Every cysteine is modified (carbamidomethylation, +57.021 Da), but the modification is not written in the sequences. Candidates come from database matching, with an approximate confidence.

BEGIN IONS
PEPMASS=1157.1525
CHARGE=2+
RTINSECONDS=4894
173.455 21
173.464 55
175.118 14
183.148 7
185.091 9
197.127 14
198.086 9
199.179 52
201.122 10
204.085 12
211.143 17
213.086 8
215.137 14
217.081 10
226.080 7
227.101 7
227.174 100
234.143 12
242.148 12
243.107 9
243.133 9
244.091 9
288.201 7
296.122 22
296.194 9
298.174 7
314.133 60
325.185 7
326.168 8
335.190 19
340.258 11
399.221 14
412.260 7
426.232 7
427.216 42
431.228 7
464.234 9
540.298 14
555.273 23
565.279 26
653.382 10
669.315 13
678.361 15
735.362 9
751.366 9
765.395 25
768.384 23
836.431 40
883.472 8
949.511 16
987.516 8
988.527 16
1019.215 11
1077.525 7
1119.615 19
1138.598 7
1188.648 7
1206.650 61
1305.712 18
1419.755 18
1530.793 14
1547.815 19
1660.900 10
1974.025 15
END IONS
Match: LIIPSEIQNVSGLIASLTETSK
P(correct): 0.99
Modifications: none
Molecular formula: C102H177N25O35
Mass error: +2.8 ppm
Matched intensity: 72%
Cleavages seen: 16 of 21
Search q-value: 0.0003
Measured neutral mass: 2312.290 Da
Residues the ladder does not order: P4-E6, G12-L13, S21-K22
Annotation:
int(IP-CO) 183.148
int(PS) 185.091
int(LT-H2O) 197.127
a2+ 199.179
int(SL) 201.122
int(IP) 211.143
int(LT) 215.137
int(SE) 217.081
b2+ 227.174
y2+ 234.143
int(IQ) 242.148
int(QN) 243.107
int(EI) 243.133
int(PSE-H2O) 296.122
int(IPS) 298.174
int(PSE) 314.133
y3+ 335.190
b3+ 340.258
int(IPSE) 427.216
y4+ 464.234
int(PSEIQ) 555.273
y5+ 565.279
b6+ 653.382
int(PSEIQN) 669.315
y6+ 678.361
y7+ 765.395
y8+ 836.431
y9+ 949.511
y19++ 987.516
y11+ 1119.615
y12-H2O+ 1188.648
y12+ 1206.650
y13+ 1305.712
y14+ 1419.755
y15-NH3+ 1530.793
y15+ 1547.815
y16+ 1660.900
y19+ 1974.025

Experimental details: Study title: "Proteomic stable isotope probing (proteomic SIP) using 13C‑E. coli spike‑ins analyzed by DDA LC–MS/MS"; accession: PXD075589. Recorded for this sample: organism: mouse gut microbiome with Escherichia coli spike-in; material: feces peptides spiked with E. coli peptides; treatment: 13C-labeled E. coli peptide spike-in; dose: 50 atom% 13C. The peptides result from digestion with trypsin. Instrument: Orbitrap Fusion, HCD.